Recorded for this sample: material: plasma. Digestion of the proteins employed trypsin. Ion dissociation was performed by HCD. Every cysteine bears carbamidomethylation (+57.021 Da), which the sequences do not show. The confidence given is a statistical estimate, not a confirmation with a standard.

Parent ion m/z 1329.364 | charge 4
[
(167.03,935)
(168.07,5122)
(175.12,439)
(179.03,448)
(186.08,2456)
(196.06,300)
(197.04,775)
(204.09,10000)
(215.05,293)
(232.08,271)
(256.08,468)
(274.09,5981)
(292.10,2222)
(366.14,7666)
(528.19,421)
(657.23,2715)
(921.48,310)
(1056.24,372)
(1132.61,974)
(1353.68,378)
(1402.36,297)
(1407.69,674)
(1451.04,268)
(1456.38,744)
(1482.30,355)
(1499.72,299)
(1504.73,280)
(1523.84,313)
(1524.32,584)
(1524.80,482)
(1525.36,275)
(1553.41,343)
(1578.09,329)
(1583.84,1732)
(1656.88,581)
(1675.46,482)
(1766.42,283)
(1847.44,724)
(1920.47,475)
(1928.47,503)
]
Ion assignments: none
Plausible peptides: unknown